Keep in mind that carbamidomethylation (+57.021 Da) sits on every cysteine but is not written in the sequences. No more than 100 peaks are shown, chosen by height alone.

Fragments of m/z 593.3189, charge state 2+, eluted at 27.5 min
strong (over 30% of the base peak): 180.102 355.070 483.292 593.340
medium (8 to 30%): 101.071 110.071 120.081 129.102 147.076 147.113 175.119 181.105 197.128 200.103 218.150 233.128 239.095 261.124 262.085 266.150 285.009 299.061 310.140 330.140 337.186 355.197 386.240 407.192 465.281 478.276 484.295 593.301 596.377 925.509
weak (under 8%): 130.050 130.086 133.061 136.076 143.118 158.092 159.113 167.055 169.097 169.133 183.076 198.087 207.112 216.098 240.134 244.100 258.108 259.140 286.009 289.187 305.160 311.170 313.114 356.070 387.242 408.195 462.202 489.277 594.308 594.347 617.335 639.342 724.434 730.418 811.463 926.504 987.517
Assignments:
m/z 147.113: y1+ +K
m/z 218.150: y2+ +A
m/z 289.187: y3+ +A
m/z 386.240: y4+ +P
m/z 483.292: y5+ +P
m/z 596.377: y6+ +L
m/z 724.434: y7+ +Q
m/z 811.463: y8+ +S
m/z 925.509: y9+ +N
m/z 261.124: b2+ +LM[Oxidation]
m/z 462.202: b4+ +NS
m/z 129.102: y1-H2O+
m/z 130.086: y1-NH3+
m/z 197.128: b2-CH4SO+
m/z 311.170: b3-CH4SO+
m/z 639.342: b6-CH4SO+
m/z 240.134: internal PAA
m/z 266.150: internal PPA
m/z 330.140: internal NSQ
m/z 337.186: internal PPAA
m/z 101.071: immonium Q
m/z 387.242: y4+ iso1
m/z 484.295: y5+ iso1
Sequence: LM[Oxidation]NSQLPPAAK
How sure: 99%
Modifications: oxidation on M2 | Elemental formula: C51H88N14O16S | Calculated mass: 1184.6223 Da | Mass error: +0.8 ppm | Share of listed intensity explained: 37% | Bond coverage: 9 of 10 | Observed mass: 1184.623 Da
Probable second peptide in the scan: AQEQLQSAVGR/2 at m/z 593.81, with y1+ 175.119, b2+ 200.103, y5+ 489.277, y6+ 617.335, y7+ 730.418, y9+ 987.517

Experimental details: Sample species: Synechococcus elongatus PCC 7942 = FACHB-805. Sample conditions: strain: PCC 7942; material: isolated thylakoid membranes; genotype: wild type; medium: BG11; treatment: growth light (40 µmol photons m-2 s-1); time: 14 days. Protein cleavage by trypsin. The instrument used was Q Exactive.